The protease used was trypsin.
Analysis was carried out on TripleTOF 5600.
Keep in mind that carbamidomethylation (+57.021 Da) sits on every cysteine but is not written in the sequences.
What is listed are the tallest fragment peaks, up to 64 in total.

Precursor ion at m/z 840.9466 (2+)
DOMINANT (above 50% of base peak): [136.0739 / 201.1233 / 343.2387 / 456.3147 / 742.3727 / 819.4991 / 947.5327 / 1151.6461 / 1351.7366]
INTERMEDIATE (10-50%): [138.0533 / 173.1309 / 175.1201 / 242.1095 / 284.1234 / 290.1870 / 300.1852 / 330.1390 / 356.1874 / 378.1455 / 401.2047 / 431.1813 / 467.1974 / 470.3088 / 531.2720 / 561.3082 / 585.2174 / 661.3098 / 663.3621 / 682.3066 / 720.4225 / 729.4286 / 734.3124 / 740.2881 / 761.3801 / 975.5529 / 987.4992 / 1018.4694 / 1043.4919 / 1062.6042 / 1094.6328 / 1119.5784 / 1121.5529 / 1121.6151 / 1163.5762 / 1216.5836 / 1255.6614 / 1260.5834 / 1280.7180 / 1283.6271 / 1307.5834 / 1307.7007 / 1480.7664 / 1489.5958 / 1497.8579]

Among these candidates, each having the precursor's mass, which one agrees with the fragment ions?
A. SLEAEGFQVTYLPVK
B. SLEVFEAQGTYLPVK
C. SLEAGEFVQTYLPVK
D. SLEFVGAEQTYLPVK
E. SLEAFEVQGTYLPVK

A, which is SLEAEGFQVTYLPVK. Matched b and y ions stand at 10 for A, 6 for B, 8 for C, 6 for D and 7 for E.

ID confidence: secure, 99%
What each peak is: {"imm Y": 136.0739, "a_2": 173.1309, "b_2": 201.1233, "y_3": 343.2387, "b_4": 401.2047, "y_4": 456.3147, "y_6": 720.4225, "y_7": 819.4991, "y_9": 1094.6328, "y_10": 1151.6461, "y_12": 1351.7366, "y_13": 1480.7664}